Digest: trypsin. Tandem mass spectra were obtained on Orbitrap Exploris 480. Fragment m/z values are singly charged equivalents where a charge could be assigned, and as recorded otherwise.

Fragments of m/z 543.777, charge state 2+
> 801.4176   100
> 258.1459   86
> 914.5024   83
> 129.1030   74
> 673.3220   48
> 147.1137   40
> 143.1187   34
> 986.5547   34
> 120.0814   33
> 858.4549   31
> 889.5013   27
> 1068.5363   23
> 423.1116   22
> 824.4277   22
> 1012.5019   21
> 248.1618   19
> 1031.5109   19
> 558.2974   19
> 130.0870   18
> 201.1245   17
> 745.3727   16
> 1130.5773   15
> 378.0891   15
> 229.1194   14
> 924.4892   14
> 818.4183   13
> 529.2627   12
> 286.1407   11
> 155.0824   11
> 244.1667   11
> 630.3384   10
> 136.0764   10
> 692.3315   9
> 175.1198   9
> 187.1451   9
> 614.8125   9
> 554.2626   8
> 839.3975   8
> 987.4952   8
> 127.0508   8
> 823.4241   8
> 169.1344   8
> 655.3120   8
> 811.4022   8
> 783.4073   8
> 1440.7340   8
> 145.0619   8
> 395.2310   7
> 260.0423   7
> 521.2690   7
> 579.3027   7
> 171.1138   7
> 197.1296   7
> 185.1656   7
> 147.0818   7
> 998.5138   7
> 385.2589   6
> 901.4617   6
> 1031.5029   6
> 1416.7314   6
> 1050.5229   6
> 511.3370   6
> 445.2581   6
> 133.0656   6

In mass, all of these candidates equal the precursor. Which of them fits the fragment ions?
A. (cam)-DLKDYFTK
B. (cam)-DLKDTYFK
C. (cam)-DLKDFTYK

A ((cam)-DLKDYFTK). b and y ions matched to peaks: 11 for A, 7 for B and 7 for C.

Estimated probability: 0.85
Not ruled out: D(cam)LKDYFTK [0.05]
Matched peaks, assuming the first:
y6: 801.4176
a2: 258.1459
y7: 914.5024
y1-H2O: 129.1030
y5: 673.3220
y1: 147.1137
immonium F: 120.0814
y2: 248.1618
y4: 558.2974
y1-NH3: 130.0870
b4: 529.2627
b2: 286.1407
immonium Y: 136.0764
b5: 692.3315
internal-KDYF: 554.2626
b6: 839.3975
y5-H2O: 655.3120
a6: 811.4022
y6-H2O: 783.4073
a1: 145.0619
y3: 395.2310